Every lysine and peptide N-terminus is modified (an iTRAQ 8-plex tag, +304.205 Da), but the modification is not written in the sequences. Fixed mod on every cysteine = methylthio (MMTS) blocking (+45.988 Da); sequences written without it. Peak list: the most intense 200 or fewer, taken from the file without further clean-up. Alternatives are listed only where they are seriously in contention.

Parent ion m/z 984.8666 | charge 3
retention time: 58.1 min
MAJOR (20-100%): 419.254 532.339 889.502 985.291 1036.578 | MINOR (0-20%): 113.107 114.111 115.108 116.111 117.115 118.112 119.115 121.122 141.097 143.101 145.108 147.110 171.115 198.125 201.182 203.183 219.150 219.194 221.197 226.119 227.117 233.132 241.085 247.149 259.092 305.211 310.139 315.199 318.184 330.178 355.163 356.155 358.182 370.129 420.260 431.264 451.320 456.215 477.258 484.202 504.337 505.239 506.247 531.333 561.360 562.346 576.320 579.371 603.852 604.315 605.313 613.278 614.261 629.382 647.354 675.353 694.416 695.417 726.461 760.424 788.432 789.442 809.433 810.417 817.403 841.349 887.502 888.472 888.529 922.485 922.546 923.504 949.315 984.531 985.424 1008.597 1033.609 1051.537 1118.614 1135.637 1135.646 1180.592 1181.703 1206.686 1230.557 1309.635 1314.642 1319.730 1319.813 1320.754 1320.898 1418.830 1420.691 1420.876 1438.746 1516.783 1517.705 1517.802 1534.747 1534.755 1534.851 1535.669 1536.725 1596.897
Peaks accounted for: y1 +K 451.320; y2 +Q 579.371; y3 +D 694.416; y4 +D 809.433; y6 +EL 1051.537; y7 +E 1180.592; y8 +E 1309.635; y10 +PQ 1534.755; y11(2+) +V 817.403; b1 +N 419.254; b2 +I 532.339; b3 +P 629.382; b5 +PY 889.502; b6 +F 1036.578; b7 +V 1135.646; b8 +A 1206.686; b10 +LV 1418.830; y2-17 562.346; y9-17 1420.691; y10-17 1517.705; b7-17 1118.614; a2 504.337; internal PQ-28 198.125; internal PQ 226.119; internal EE 259.092; internal PQE 355.163; internal FVAL 431.264; internal PQEE 484.202; internal PPYF 505.239; internal PPYFV 604.315; internal PPYFVA 675.353; tag ion 305.211; tag reporter 113.107; tag reporter 114.111; tag reporter 115.108; tag reporter 116.111; tag reporter 117.115; tag reporter 118.112; tag reporter 119.115; tag reporter 121.122; b1 M+1 420.260; internal PPYF M+1 506.247; internal PPYFV M+1 605.313; y3 M+1 695.417
Peptide call: NIPPYFVALVPQEEELDDQK, near certain
Modifications: only the fixed ones; Monoisotopic mass: 2951.5742 Da; Error: +1.3 ppm; Intensity explained: 58%; Bond coverage: 16 of 19; Species: Homo sapiens; Order not fixed by the main ion series: P4-Y5, P11-Q12, E15-L16

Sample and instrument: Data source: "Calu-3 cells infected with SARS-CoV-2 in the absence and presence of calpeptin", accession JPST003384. The sample comes from Homo sapiens. The sample: strain: Calu-3; material: cells. Digestion: trypsin. Recorded on TripleTOF 5600.